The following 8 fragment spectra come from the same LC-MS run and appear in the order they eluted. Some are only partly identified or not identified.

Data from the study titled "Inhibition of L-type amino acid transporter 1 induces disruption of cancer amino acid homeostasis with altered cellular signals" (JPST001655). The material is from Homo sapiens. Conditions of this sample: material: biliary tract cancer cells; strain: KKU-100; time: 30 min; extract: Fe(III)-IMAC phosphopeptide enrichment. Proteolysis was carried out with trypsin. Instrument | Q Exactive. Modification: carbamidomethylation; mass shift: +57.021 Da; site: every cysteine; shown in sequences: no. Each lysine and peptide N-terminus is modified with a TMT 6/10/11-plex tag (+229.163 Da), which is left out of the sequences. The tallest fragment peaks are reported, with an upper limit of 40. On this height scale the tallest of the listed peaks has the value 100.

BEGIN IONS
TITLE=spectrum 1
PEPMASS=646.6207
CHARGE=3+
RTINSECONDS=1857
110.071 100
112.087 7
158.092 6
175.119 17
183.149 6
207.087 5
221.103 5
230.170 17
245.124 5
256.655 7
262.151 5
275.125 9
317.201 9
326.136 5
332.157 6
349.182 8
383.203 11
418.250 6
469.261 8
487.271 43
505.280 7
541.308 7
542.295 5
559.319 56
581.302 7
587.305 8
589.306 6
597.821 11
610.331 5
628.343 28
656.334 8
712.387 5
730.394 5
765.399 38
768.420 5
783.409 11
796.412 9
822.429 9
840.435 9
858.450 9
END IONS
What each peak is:
y1: 175.119
y2: 262.151
y3: 349.182
y5: 559.319
b1: 317.201
b2: 418.250
y1-17: 158.092
y2-17: 245.124
y3-17: 332.157
y5-18: 541.308
y5-17: 542.295
y6-98: 628.343
y7-98: 765.399
y7-98^2: 383.203
b3-98: 487.271
b6-98: 712.387
b7-98: 840.435
int HH: 275.125
imm. H: 110.071
imm. R-17: 112.087
whole tag: 230.170
What it could be:
1. STS(ph)PAGQHHS(ph)PISSR (0.98)
Cleavages seen: 6 of 14
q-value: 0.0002
Source protein: Zinc finger CCCH domain-containing protein 13 (ZC3H13, Q5T200)
Position in protein: 316-330

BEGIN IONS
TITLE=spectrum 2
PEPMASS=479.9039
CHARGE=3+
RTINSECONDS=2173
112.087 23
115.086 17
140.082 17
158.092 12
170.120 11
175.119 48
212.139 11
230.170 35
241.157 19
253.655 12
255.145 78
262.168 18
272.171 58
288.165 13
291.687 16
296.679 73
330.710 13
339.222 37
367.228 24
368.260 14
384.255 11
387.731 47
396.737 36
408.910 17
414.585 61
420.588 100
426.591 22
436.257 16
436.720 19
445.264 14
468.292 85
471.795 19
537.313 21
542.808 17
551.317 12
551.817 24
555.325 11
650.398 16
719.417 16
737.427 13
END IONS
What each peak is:
y1: 175.119
y2: 272.171
y4: 468.292
b1: 367.228
b2^2: 262.168
y1-17: 158.092
y2-17: 255.145
y5-98: 537.313
y6-98: 650.398
b2-17^2: 253.655
b3-98^2: 296.679
b5-98^2: 436.720
imm. R-17: 112.087
whole tag: 230.170
What it could be:
1. HRS(ph)LS(ph)PVPR (0.99)
Cleavages seen: 5 of 8
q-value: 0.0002
Source protein: BCLAF1 and THRAP3 family member 3 (BCLAF3, A2AJT9)
Position in protein: 13-21

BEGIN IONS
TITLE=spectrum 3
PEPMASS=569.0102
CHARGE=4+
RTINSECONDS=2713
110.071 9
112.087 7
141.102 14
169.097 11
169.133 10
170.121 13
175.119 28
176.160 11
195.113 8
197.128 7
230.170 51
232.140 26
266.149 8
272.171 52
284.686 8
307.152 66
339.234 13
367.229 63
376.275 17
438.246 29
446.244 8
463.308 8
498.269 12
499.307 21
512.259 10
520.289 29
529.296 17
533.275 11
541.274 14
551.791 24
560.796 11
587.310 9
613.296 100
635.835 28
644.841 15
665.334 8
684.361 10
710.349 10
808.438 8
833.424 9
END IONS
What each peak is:
y1: 175.119
y2: 272.171
b1: 367.229
b2: 498.269
b3: 613.296
b3^2: 307.152
b4: 710.349
y4-98: 438.246
a1: 339.234
int PA-28: 141.102
int PA: 169.097
int PV-28: 169.133
int PP: 195.113
int PV: 197.128
int PPA: 266.149
imm. H: 110.071
imm. R-17: 112.087
whole tag: 230.170
What it could be:
1. HMDPPPAPVQDRS(ph)PS(ph)PR (0.90)
Cleavages seen: 6 of 16
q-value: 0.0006
Source protein: Microtubule-associated protein 1B (MAP1B, P46821)
Position in protein: 2197-2213

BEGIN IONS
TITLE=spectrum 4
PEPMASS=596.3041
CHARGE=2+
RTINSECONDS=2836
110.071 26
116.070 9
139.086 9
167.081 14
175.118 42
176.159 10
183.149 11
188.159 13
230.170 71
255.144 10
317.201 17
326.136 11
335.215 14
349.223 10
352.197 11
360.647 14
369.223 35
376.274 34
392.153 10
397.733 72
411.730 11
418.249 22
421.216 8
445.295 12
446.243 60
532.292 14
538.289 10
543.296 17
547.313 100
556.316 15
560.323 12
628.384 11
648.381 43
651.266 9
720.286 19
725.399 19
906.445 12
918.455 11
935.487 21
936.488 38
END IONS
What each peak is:
y1: 175.118
y3: 369.223
b1: 317.201
b2: 446.243
b3: 543.296
y2-17: 255.144
y3-17: 352.197
y6-98: 648.381
b5-98: 725.399
a2: 418.249
p-98^2: 547.313
whole tag: 230.170
What it could be:
1. SEPIS(ph)PPR (0.99)
Cleavages seen: 5 of 7
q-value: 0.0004
Source protein: Myocyte-specific enhancer factor 2A (MEF2A, Q02078)
Position in protein: 404-411

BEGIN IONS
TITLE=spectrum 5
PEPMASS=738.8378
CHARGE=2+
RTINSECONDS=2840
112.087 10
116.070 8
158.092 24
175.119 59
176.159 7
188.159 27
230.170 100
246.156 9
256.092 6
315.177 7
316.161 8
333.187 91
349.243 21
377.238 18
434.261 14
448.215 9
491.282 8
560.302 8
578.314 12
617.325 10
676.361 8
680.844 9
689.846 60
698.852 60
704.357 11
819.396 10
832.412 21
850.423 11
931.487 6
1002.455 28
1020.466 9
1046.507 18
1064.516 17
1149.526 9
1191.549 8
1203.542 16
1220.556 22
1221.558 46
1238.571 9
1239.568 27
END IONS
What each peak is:
y1: 175.119
y2: 246.156
y3: 333.187
y4: 448.215
y8: 819.396
b1: 377.238
b2: 434.261
b3: 491.282
y1-17: 158.092
y3-18: 315.177
y3-17: 316.161
y11-98: 1002.455
b4-98: 560.302
b5-98: 617.325
b6-98: 704.357
b7-98: 832.412
b8-98: 931.487
b9-98: 1046.507
a1: 349.243
p-98^2: 689.846
imm. R-17: 112.087
whole tag: 230.170
What it could be:
1. FGGS(ph)GSQVDSAR (0.60)
2. FGGSGS(ph)QVDSAR (0.40)
Same sequence; the site is what is uncertain.
Source protein: 26S proteasome non-ATPase regulatory subunit 2 (PSMD2, Q13200)
Position in protein: 358-369

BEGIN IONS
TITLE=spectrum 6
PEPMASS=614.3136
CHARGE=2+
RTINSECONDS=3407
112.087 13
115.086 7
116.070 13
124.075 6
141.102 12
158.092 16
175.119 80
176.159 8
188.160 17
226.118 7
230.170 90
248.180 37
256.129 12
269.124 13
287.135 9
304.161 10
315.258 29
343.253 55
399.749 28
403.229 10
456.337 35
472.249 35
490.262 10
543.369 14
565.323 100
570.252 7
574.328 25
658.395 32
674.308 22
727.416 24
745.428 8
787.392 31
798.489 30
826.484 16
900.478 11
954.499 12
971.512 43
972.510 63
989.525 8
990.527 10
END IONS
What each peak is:
y1: 175.119
y2: 304.161
y3: 403.229
b1: 343.253
b2: 456.337
b3: 543.369
b4: 658.395
y1-17: 158.092
y2-17: 287.135
y4-98: 472.249
y6-98: 674.308
y7-98: 787.392
b5-98: 727.416
b6-98: 826.484
a1: 315.258
p-98^2: 565.323
imm. R-17: 112.087
whole tag: 230.170
What it could be:
1. LISDS(ph)VER (0.99)
Cleavages seen: 7 of 7
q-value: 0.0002
Source protein: Zinc finger CCCH domain-containing protein 13 (ZC3H13, Q5T200)
Position in protein: 1362-1369

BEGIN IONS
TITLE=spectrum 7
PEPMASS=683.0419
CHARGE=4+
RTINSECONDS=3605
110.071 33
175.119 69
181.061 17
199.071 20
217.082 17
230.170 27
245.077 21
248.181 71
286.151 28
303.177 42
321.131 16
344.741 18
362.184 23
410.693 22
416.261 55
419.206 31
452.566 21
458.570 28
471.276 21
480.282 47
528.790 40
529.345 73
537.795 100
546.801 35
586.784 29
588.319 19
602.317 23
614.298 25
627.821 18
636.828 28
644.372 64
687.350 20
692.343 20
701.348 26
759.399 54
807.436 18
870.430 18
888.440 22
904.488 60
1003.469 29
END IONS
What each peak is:
y1: 175.119
y2: 303.177
y3: 416.261
y4: 529.345
y5: 644.372
y6: 759.399
y7: 888.440
y8: 1003.469
b2^2: 344.741
b6^2: 586.784
y2-17: 286.151
y7-18: 870.430
b5-98^2: 480.282
b6-98^2: 537.795
b7-98^2: 602.317
int DE-28: 217.082
int DE: 245.077
whole tag: 230.170
What it could be:
1. KTSS(ph)DDES(ph)EEDEDDLLQR (0.50)
2. KTS(ph)SDDES(ph)EEDEDDLLQR (0.40)
3. KT(ph)SSDDES(ph)EEDEDDLLQR (0.05)
Same sequence; the site is what is uncertain.
Source protein: U3 small nucleolar RNA-associated protein 18 homolog (UTP18, Q9Y5J1)
Position in protein: 203-220

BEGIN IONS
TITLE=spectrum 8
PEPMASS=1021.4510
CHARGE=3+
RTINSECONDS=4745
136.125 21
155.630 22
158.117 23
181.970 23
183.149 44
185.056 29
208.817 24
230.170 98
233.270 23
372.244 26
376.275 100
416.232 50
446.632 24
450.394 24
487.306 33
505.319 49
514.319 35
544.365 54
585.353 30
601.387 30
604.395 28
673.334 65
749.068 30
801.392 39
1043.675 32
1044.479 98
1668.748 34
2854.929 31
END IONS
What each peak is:
y1: 376.275
y2: 505.319
b2: 416.232
b4: 673.334
b5: 801.392
b7: 1044.479
y2-18: 487.306
whole tag: 230.170
What it could be:
1. ADQEQQDPLEYLQS(ph)DEEDDEK (0.70)
2. ADQEQQDPLEY(ph)LQSDEEDDEK (0.15)
Same sequence; the site is what is uncertain.
Source protein: Zinc finger protein 367 (ZNF367, Q7RTV3)
Position in protein: 297-317